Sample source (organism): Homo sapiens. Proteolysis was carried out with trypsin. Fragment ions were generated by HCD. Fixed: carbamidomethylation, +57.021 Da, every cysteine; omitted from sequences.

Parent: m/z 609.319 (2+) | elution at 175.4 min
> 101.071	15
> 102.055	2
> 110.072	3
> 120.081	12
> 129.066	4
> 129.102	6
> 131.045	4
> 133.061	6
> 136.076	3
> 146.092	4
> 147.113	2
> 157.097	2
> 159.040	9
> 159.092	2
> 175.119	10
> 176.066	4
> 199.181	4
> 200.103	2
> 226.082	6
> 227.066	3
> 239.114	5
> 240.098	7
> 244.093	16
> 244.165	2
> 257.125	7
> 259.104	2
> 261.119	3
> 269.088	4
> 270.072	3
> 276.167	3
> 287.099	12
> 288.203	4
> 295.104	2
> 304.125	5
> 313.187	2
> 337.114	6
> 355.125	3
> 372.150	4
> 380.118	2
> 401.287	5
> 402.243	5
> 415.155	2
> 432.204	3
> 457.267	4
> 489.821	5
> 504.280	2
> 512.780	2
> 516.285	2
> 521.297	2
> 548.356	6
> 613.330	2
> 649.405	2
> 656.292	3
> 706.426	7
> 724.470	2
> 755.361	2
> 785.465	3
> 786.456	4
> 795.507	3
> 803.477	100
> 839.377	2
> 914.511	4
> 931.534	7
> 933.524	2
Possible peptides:
1. [Carbamyl]-DQQPGTFLLR: confident
PTMs: carbamylation on the N-terminus
Share of listed intensity explained: 62%
Bonds covered: 9 of 9
From protein: Signal transducer and activator of transcription 1-alpha/beta (STAT1, P42224)
Protein's organism: Homo sapiens
Measured neutral mass: 1216.623 Da
Order not shown by the fragments: none
Identified fragments: [(101.07, "imm. Q"), (120.08, "imm. F"), (131.05, "a1"), (159.04, "b1"), (175.12, "y1"), (257.13, "internal QQ"), (259.10, "a2"), (269.09, "b2-H2O"), (270.07, "b2-NH3"), (287.10, "b2"), (288.20, "y2"), (401.29, "y3"), (402.24, "y7(2+)"), (415.16, "b3"), (457.27, "y8-H2O(2+)"), (516.29, "internal PGTFL"), (521.30, "y9-H2O(2+)"), (548.36, "y4"), (649.41, "y5"), (706.43, "y6"), (785.47, "y7-H2O"), (786.46, "y7-NH3"), (803.48, "y7"), (914.51, "y8-NH3"), (931.53, "y8")]